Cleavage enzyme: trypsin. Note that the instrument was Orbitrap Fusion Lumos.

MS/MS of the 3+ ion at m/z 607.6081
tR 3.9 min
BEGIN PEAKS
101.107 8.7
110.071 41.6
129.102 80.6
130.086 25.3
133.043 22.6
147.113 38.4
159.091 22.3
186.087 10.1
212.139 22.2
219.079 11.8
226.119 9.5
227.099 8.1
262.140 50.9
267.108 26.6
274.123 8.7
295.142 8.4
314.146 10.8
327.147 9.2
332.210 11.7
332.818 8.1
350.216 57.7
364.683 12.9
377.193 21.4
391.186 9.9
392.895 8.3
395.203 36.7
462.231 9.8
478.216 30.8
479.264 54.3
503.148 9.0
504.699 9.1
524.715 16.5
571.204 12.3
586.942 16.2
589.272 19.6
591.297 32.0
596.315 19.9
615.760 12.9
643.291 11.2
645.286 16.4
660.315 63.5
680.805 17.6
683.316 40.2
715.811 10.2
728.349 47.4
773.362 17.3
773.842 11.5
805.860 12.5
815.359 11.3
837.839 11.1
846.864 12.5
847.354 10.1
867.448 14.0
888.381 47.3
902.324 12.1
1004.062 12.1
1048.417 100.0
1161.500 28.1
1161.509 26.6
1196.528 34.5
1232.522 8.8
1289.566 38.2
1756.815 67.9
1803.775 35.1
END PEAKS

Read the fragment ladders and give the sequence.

Precursor at m/z 607.6081 and 3+, hence neutral mass 1819.802 Da.

Reading the y ions from the C-terminus, with water plus a proton (19.018) as the start:
y1 147.113: +128.095 = K
y2 262.140: +115.027 = D
y3 391.186: +129.046 = E
y4 478.216: +87.030 = S
y5 591.297: +113.081 = L/I
y6 728.349: +137.052 = H
y7 888.381: +160.032 = C(+57.02)
y8 1048.417: +160.036 = C(+57.02)
y9 1161.500: +113.083 = L/I
y10 1232.522: +71.022 = A
Remainder from the last y ion to MH+: 588.29 = an unresolved gap

Take a proton (1.007) as the start and read the b series from the N-terminus:
b? 589.272: +588.265 = an unresolved gap
b? 660.315: +71.043 = A

That gives <gap 588.265>ALC[Carbamidomethyl]C[Carbamidomethyl]HLSEDK; these steps do not settle the rest. L is written for L/I.

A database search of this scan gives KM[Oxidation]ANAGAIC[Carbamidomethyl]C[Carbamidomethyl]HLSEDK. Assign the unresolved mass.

588.265: KM[Oxidation]ANAG, 588.269 by calculation
Its calculated mass is 1819.802 Da, and the precursor gives 1819.802.

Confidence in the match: confident
Fragment assignments:
y1 +K: 147.113
y2 +D: 262.140
y3 +E: 391.186
y4 +S: 478.216
y5 +L: 591.297
y6 +H: 728.349
y6++: 364.683
y7 +C[Carbamidomethyl]: 888.381
y8 +C[Carbamidomethyl]: 1048.417
y8++: 524.715
y9 +I: 1161.500
y10 +A: 1232.522
y11 +G: 1289.566
y11++: 645.286
y12++ +A: 680.805
y15++ +M[Oxidation]AN: 846.864
b6: 589.272
b6++: 295.142
b7 +A: 660.315
b11++: 615.760
b13++ +LS: 715.811
b15++ +ED: 837.839
y1-H2O: 129.102
y1-NH3: 130.086
b2-CH4SO: 212.139
b7-CH4SO: 596.315
b7-NH3: 643.291
a1: 101.107
internal AN: 186.087
internal M[Oxidation]A: 219.079
internal IC[Carbamidomethyl]: 274.123
internal ANAG: 314.146
H immonium: 110.071
C(cam) immonium: 133.043